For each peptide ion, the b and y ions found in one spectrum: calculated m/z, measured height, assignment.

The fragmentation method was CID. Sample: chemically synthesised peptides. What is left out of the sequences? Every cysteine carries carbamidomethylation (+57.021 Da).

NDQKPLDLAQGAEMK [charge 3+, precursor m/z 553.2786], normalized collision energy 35
204.10 1 y3++
230.08 8 b2
268.13 1 y5++
278.15 10 y2
292.15 1 b5++
332.16 22 y6++
348.69 2 b6++
358.14 7 b3
367.68 17 y7++
406.20 17 b7++
407.20 11 y3
424.22 19 y8++
462.74 51 b8++
478.23 10 y4
481.73 14 y9++
486.23 5 b4
498.26 68 b9++
535.25 100 y5
538.28 2 y10++
562.29 11 b10++
583.28 1 b5
586.80 7 y11++
590.80 10 b11++
626.32 8 b12++
650.85 16 y12++
663.31 95 y6
690.84 18 b13++
696.37 7 b6
714.88 21 y13++
734.35 41 y7
756.36 12 b14++
772.39 6 y14++
811.39 15 b7
847.43 13 y8
924.48 11 b8
962.46 2 y9
995.52 11 b9
1123.57 1 b10
1172.60 1 y11
1380.68 1 b13

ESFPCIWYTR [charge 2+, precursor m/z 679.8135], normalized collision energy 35
217.08 1 b2
276.17 6 y2
364.15 4 b3
439.23 34 y3
449.72 1 y6++
461.20 1 b4
498.24 100 y7++
571.78 38 y8++
615.29 1 y9++
621.23 1 b5
625.31 71 y4
734.32 5 b6
738.39 10 y5
898.42 6 y6
920.40 4 b7
995.48 67 y7
1083.46 2 b8
1142.55 3 y8
1184.51 1 b9
1229.58 1 y9

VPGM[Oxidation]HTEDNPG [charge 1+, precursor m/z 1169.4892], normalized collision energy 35
531.20 1 y5
538.24 2 b5
639.29 3 b6
768.33 10 b7
769.31 8 y7
883.36 44 b8
916.35 19 y8
973.37 45 y9
997.40 100 b9
1070.42 11 y10
1094.46 6 b10

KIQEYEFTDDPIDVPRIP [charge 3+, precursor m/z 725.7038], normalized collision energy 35
229.15 1 y2
242.19 1 b2
250.15 1 b4++
291.19 1 y5++
370.24 1 b3
385.26 2 y3
396.20 1 b6++
405.25 1 y7++
453.77 18 y8++
482.31 72 y4
499.29 3 b4
511.29 5 y9++
520.26 2 b8++
568.80 2 y10++
577.77 2 b9++
581.38 16 y5
619.32 5 y11++
635.29 9 b10++
662.35 8 b5
683.81 17 b11++
692.86 5 y12++
696.40 33 y6
740.35 11 b12++
757.38 3 y13++
791.39 9 b6
797.87 32 b13++
809.49 6 y7
838.91 17 y14++
847.40 100 b14++
895.93 2 b15++
903.43 2 y15++
906.54 9 y8
938.46 6 b7
967.46 2 y16++
973.98 13 b16++
1021.57 5 y9
1030.52 52 b17++
1039.51 3 b8
1136.59 1 y10
1154.54 3 b9
1237.64 1 y11
1269.56 12 b10
1366.62 1 b11
1384.71 1 y12
1479.70 1 b12
1513.75 1 y13
1594.73 1 b13
1693.80 1 b14

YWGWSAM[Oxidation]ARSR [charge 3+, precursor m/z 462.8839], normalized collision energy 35
175.12 1 y1
209.63 1 y3++
262.15 1 y2
318.67 1 y5++
350.15 16 b2
354.18 1 y6++
397.70 4 y7++
407.17 1 b3
418.25 1 y3
489.29 1 y4
490.74 3 y8++
519.25 100 y9++
563.25 1 b9++
593.25 1 b4
606.77 1 b10++
612.29 8 y10++
636.32 1 y5
680.28 1 b5
707.36 1 y6
794.39 1 y7
969.39 1 b8

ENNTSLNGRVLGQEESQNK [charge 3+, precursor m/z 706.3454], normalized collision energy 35
244.09 8 b2
261.16 8 y2
303.15 1 y5++
358.14 2 b3
367.67 3 y6++
389.21 2 y3
431.70 4 y7++
459.18 6 b4
460.21 8 y8++
476.25 15 y4
516.75 9 y9++
543.27 9 b10++
546.22 4 b5
566.29 3 y10++
599.81 11 b11++
605.29 26 y5
628.32 6 b12++
644.34 17 y11++
659.30 9 b6
672.85 40 y12++
692.35 11 b13++
729.87 85 y13++
734.33 19 y6
756.87 7 b14++
773.34 7 b7
786.41 61 y14++
829.93 100 y15++
830.36 100 b8
862.39 11 y7
864.91 6 b16++
880.45 36 y16++
919.41 67 y8
928.94 9 b17++
937.47 40 y17++
994.49 3 y18++
1032.50 13 y9
1085.53 4 b10
1131.56 2 y10
1198.62 1 b11
1255.64 1 b12

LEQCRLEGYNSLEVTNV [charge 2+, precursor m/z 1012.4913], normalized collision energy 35
333.18 10 y3
371.19 4 b3
432.25 14 y4
531.22 5 b4
561.29 17 y5
575.27 3 b9++
632.29 6 b10++
674.37 9 y6
675.81 6 b11++
687.32 16 b5
732.35 6 b12++
747.38 9 y13++
761.40 16 y7
796.87 27 b13++
800.41 25 b6
827.40 6 y14++
846.41 55 b14++
875.45 36 y8
891.43 32 y15++
896.93 68 b15++
929.45 80 b7
953.95 100 b16++
986.47 36 b8
1038.51 5 y9
1095.53 28 y10
1149.54 59 b9
1224.57 8 y11
1263.58 37 b10
1337.66 3 y12
1350.61 22 b11
1463.69 55 b12
1493.76 3 y13
1592.74 47 b13
1653.79 4 y14
1691.81 58 b14
1781.85 1 y15
1792.85 7 b15

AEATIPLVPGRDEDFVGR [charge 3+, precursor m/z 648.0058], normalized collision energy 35
201.09 1 b2
232.14 1 y2
272.12 2 b3
297.16 1 y5++
331.21 1 y3
373.17 1 b4
419.19 1 y7++
478.28 1 y4
486.26 12 b5
497.24 1 y8++
525.75 1 y9++
553.32 1 b11++
574.28 7 y10++
583.31 1 b6
593.30 1 y5
610.84 1 b12++
623.81 1 y11++
675.36 1 b13++
680.35 1 y12++
696.39 1 b7
722.35 1 y6
728.88 100 y13++
785.42 6 y14++
795.46 1 b8
806.40 1 b15++
835.95 8 y15++
837.37 3 y7
871.47 17 y16++
884.45 1 b17++
892.51 1 b9
949.54 1 b10
993.47 1 y8
1050.50 1 y9